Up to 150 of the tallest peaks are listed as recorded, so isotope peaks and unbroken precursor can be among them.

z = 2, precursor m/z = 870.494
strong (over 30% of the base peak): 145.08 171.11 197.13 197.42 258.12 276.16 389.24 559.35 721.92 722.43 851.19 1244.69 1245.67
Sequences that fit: {"VPTPTGSVTELVAVLEK": "probable"}
PTMs: none
Formula: C78H134N18O26
Matched intensity: 62%
Bonds covered: 6 of 16
Source protein: Glyceraldehyde-3-phosphate dehydrogenase (gap, A0A0H2ZNS0)
Location: 235-251
Measured neutral mass: 1738.973 Da
Residues whose order the peaks leave open: V1-P2, P4-T5, G6-V12, A13-V14, E16-K17
Annotation: 276.16 y2, 389.24 y3, 559.35 y5, 1244.69 y12, 721.92 y14++, 197.13 b2, 171.11 int(VA)

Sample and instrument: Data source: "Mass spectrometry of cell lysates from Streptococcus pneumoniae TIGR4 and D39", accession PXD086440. Species listed for the study: Streptococcus pneumoniae TIGR4 and Streptococcus pneumoniae D39. Cleavage enzyme: trypsin. Instrument = Q Exactive HF.